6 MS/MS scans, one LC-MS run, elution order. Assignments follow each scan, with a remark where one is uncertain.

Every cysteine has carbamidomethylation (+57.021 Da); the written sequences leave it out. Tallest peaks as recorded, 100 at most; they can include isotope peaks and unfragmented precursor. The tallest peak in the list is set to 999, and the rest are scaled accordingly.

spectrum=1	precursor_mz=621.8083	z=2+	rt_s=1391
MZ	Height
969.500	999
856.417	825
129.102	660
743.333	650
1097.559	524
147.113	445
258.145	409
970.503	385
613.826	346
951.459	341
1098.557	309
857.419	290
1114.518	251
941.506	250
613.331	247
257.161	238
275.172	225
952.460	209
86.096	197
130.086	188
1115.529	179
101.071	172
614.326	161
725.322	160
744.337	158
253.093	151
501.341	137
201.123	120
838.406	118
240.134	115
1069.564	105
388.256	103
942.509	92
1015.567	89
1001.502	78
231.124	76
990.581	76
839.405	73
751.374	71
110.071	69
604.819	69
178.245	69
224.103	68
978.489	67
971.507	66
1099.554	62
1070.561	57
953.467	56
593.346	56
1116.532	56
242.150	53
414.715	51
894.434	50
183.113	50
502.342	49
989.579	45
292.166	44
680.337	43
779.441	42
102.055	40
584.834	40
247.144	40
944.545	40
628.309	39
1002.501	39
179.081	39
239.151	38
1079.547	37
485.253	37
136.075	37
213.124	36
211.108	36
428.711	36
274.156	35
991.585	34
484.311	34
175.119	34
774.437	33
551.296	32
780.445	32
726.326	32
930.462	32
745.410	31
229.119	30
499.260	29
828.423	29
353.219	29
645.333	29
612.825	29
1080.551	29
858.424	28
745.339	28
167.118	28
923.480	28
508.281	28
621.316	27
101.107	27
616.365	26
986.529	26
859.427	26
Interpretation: KYGE(me)AEVNYR
Est. probability: 40%
Also possible: something else 60%
What each peak is: a_1 at 101.107, imm. E at 102.055, imm. Y at 136.075, y_1 at 175.119, b_2-H2O at 274.156, b_2 at 292.166, y_4 at 551.296, y_5 at 680.337, y_6 at 751.374, y_7 at 894.434, y_8 at 951.459, y_8+i at 952.460, y_8+2i at 953.467, y_9 at 1114.518, y_9+i at 1115.529, y_9+2i at 1116.532

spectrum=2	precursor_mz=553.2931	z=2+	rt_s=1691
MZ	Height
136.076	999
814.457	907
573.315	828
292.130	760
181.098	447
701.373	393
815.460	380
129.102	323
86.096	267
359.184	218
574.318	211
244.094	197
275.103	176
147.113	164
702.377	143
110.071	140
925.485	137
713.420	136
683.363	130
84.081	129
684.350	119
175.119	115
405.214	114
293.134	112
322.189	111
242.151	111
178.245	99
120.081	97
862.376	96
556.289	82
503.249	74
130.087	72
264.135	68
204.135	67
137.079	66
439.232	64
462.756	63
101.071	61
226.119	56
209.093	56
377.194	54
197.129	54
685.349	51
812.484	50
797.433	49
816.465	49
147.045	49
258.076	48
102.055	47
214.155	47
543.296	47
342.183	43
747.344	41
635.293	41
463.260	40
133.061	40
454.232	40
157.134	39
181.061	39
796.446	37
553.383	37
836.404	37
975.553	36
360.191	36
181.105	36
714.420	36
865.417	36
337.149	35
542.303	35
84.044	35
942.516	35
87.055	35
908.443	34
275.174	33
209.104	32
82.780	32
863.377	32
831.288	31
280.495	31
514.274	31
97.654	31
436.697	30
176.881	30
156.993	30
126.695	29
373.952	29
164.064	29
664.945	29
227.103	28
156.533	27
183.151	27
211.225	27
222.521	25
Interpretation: YQIQPVW(ox)R
Est. probability: 75%
Also possible: something else 25%
What each peak is: imm. Q-NH3 at 84.044, imm. L/I at 86.096, imm. Q at 101.071, imm. Y at 136.076, imm. Y+i at 137.079, y_1 at 175.119, int. PV at 197.129, int. QI-CO at 214.155, int. QP at 226.119, int. QI at 242.151, a_2 at 264.135, b_2-NH3 at 275.103, b_2 at 292.130, b_2+i at 293.134, y_2-H2O at 359.184, y_2 at 377.194, b_3 at 405.214, y_4-NH3 at 556.289, y_4 at 573.315, y_4+i at 574.318, y_5-NH3 at 684.350, y_5-NH3+i at 685.349, y_5 at 701.373, y_5+i at 702.377, y_6-NH3 at 797.433, y_6 at 814.457, y_6+i at 815.460, y_6+2i at 816.465, y_7-NH3 at 925.485, y_7 at 942.516

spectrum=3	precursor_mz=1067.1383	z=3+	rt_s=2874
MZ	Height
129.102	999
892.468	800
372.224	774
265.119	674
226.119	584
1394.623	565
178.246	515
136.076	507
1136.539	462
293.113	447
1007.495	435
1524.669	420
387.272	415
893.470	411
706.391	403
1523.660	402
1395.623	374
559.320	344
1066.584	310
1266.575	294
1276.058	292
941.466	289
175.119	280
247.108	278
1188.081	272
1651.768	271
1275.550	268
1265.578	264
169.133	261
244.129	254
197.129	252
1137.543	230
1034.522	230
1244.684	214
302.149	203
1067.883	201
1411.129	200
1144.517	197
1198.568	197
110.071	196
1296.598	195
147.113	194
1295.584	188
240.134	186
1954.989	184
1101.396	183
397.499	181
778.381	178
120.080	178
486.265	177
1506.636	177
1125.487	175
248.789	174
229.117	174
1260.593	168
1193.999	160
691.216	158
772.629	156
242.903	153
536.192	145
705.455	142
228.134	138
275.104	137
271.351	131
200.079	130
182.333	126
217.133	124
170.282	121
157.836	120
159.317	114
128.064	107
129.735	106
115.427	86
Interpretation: EYIDKFDYTDEQKEEEEDWFGDLVR with an M+1 precursor
Est. probability: 60%
Also possible: EYIDKFDYTN(deam)EQKEEEEDWFGDLVR with an M+1 precursor 25%; something else 15%
What each peak is (first sequence): imm. F at 120.080, imm. Y at 136.076, y_1 at 175.119, int. ID at 229.117, int. DK at 244.129, a_2 at 265.119, b_2-H2O at 275.104, b_2 at 293.113, y_3 at 387.272, y_5 at 559.320, y_6 at 706.391, b_6-H2O at 778.381, y_7 at 892.468, y_7+i at 893.470, y_8 at 1007.495, y_9 at 1136.539, y_9+i at 1137.543, y_10 at 1265.578, y_10+i at 1266.575, y_20^2 at 1275.550, y_20^2+i at 1276.058, y_11 at 1394.623, y_11+i at 1395.623, y_12-NH3 at 1506.636, y_12 at 1523.660, y_12+i at 1524.669, y_13 at 1651.768

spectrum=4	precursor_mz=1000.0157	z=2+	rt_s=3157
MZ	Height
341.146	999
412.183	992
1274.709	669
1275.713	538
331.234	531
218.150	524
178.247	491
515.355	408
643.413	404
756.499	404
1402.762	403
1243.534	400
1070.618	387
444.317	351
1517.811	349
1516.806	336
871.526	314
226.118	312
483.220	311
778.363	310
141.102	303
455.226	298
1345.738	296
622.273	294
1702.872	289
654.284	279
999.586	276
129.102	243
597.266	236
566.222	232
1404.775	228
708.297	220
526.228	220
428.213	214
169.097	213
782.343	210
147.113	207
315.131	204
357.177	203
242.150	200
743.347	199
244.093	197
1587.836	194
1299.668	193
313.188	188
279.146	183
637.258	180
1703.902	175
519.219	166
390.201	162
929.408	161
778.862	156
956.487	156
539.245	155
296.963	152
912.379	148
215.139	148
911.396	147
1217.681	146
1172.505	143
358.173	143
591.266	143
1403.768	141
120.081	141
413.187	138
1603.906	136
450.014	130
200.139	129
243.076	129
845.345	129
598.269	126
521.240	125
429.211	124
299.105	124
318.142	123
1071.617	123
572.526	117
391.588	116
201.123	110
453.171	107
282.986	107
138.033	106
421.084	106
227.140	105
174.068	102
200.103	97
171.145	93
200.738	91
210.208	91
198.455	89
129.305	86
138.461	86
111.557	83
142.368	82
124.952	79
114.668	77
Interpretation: APQDANGAGFAQDLQALLAK
Est. probability: 99%
What each peak is: imm. F at 120.081, y_1-H2O at 129.102, a_2 at 141.102, y_1 at 147.113, b_2 at 169.097, int. AQ at 200.103, y_2-H2O at 200.139, y_2-NH3 at 201.123, y_2 at 218.150, int. PQ at 226.118, int. LQ at 242.150, int. QD at 244.093, b_3-H2O at 279.146, int. LQA at 313.188, int. QDA at 315.131, y_3 at 331.234, int. PQD at 341.146, int. QDL at 357.177, b_4 at 412.183, b_4+i at 413.187, int. AQDL at 428.213, y_4 at 444.317, a_5 at 455.226, b_5 at 483.220, y_5 at 515.355, int. PQDAN at 526.228, b_6 at 597.266, b_6+i at 598.269, b_7-NH3 at 637.258, y_6 at 643.413, b_7 at 654.284, b_8-NH3 at 708.297, y_7 at 756.499, b_9 at 782.343, y_8 at 871.526, b_10-H2O at 911.396, b_10-NH3 at 912.379, b_10 at 929.408, y_10 at 1070.618, y_10+i at 1071.617, y_11 at 1217.681, b_13 at 1243.534, y_12 at 1274.709, y_12+i at 1275.713, y_13 at 1345.738, y_14 at 1402.762, y_14+i at 1403.768, y_14+2i at 1404.775, y_15 at 1516.806, y_15+i at 1517.811, y_16 at 1587.836, y_17 at 1702.872

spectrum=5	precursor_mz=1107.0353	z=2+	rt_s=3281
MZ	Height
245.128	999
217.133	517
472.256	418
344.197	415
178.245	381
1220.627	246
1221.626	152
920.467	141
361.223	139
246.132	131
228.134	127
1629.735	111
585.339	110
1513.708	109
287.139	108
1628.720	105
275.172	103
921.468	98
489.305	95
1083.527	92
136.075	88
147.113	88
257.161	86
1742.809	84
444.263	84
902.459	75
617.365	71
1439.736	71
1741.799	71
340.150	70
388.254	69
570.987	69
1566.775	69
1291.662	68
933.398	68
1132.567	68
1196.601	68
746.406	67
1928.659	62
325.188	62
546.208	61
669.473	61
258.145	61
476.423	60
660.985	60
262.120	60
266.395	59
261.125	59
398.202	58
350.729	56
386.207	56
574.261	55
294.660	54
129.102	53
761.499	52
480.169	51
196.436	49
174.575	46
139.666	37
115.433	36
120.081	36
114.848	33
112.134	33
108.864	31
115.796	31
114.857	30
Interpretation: (+26)-FAVQLDSDDLYSSEQTLQK
Est. probability: 90%
What each peak is: imm. F at 120.081, y_1-H2O at 129.102, imm. Y at 136.075, y_1 at 147.113, a_2 at 217.133, int. VQ at 228.134, b_2 at 245.128, b_2+i at 246.132, y_2-H2O at 257.161, y_2-NH3 at 258.145, y_2 at 275.172, b_3 at 344.197, y_3 at 388.254, a_4 at 444.263, b_4 at 472.256, y_4 at 489.305, b_5 at 585.339, y_5 at 617.365, y_6 at 746.406, y_8-H2O at 902.459, y_8 at 920.467, y_8+i at 921.468, y_9 at 1083.527, y_10 at 1196.601, y_13 at 1513.708, y_14 at 1628.720, y_14+i at 1629.735, y_15 at 1741.799, y_15+i at 1742.809

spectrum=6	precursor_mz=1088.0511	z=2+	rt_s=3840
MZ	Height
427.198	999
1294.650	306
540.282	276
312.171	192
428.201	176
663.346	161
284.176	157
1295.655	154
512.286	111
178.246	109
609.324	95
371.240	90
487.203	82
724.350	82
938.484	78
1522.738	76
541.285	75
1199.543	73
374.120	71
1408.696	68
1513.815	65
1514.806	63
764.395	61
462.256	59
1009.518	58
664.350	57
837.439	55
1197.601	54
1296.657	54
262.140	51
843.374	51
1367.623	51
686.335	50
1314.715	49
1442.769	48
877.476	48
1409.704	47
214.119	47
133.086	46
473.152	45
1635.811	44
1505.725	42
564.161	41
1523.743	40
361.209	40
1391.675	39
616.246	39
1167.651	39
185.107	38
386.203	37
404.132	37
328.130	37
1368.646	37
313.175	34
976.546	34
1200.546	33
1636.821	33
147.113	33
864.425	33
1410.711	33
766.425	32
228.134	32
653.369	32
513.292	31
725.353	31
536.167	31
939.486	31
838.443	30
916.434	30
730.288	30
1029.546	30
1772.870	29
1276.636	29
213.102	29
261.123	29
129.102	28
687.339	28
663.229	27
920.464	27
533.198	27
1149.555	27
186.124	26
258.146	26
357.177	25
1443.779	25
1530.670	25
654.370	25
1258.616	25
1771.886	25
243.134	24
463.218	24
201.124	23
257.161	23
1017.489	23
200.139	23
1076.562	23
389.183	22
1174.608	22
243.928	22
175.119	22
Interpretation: (+26)-VWDILNNPSTATLDFTVDK
Est. probability: 85%
Also possible: something else 15%
What each peak is: y_1-H2O at 129.102, y_1 at 147.113, int. LN-CO at 200.139, int. TV at 201.124, int. LN at 228.134, y_2 at 262.140, a_2 at 284.176, b_2 at 312.171, b_2+i at 313.175, int. PSTA at 357.177, y_3 at 361.209, b_3 at 427.198, b_3+i at 428.201, y_4 at 462.256, int. DFTV at 463.218, a_4 at 512.286, a_4+i at 513.292, b_4 at 540.282, b_4+i at 541.285, y_5 at 609.324, b_5 at 653.369, b_5+i at 654.370, y_6 at 724.350, y_6+i at 725.353, y_7 at 837.439, y_7+i at 838.443, b_7-NH3 at 864.425, y_8 at 938.484, y_8+i at 939.486, y_9 at 1009.518, b_10-NH3 at 1149.555, y_11 at 1197.601, y_12-H2O at 1276.636, y_12 at 1294.650, y_12+i at 1295.655, y_12+2i at 1296.657, y_13-NH3 at 1391.675, y_13 at 1408.696, y_13+i at 1409.704, y_13+2i at 1410.711, y_14-NH3 at 1505.725, y_14 at 1522.738, y_14+i at 1523.743, y_15 at 1635.811, y_15+i at 1636.821

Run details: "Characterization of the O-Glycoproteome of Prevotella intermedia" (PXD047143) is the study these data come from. Source species: Prevotella intermedia ATCC 25611 = DSM 20706. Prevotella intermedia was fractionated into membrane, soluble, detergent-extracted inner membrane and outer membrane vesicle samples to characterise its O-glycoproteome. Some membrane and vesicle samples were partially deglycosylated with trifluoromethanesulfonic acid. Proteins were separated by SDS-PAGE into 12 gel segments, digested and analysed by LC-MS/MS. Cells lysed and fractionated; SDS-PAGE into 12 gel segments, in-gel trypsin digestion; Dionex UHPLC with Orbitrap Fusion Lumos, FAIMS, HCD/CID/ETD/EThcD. The sample: strain: ATCC 25611. The peptides result from digestion with trypsin. Instrument | Orbitrap Fusion Lumos.